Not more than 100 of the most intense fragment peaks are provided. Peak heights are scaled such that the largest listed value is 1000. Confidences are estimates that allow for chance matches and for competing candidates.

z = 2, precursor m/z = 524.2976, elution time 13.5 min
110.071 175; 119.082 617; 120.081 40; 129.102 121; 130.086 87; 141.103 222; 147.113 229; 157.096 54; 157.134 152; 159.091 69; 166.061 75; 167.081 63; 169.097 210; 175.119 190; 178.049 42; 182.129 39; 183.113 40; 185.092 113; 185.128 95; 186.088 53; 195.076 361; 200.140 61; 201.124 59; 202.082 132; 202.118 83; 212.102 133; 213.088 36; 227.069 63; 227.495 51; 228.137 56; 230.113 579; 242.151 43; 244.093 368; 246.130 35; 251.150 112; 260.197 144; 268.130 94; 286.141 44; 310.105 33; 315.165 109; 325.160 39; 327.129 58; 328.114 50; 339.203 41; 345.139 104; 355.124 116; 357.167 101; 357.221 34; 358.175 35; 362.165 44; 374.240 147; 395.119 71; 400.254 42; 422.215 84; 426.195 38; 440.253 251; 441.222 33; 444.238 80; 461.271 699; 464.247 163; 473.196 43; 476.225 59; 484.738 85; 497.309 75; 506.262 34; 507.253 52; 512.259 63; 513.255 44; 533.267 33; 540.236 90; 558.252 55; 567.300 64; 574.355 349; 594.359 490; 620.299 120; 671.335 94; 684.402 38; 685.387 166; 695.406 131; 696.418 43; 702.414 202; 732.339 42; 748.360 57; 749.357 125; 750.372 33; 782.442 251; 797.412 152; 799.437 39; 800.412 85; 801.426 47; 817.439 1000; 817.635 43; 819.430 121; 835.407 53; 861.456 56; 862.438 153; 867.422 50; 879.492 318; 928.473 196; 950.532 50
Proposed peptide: PAPSTPPGPVK
Reliability: 99%
Other possibilities: nothing close
Mods: none; Theoretical neutral mass: 1046.5760 Da; Bonds covered: 8 of 10; Organism: Bos taurus
Peaks accounted for: 147.113 -> y1; 400.254 -> y4; 497.309 -> y5; 594.359 -> y6; 695.406 -> y7; 782.442 -> y8; 879.492 -> y9; 440.253 -> y9++; 950.532 -> y10; 169.097 -> b2; 129.102 -> y1-H2O; 130.086 -> y1-NH3; 339.203 -> y7-H2O++; 533.267 -> b6-H2O; 141.103 -> a2

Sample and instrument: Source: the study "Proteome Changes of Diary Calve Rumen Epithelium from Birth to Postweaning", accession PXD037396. Species: Bos taurus. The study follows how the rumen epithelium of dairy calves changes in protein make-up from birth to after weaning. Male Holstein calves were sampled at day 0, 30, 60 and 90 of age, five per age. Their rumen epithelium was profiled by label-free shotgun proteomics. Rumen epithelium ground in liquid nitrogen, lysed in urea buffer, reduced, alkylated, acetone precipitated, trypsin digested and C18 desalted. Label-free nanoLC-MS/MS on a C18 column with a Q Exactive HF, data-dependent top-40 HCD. Sample conditions: strain: Holstein; material: rumen epithelium. Digestion was done with trypsin. MS instrument: Q Exactive HF | fragmentation: HCD.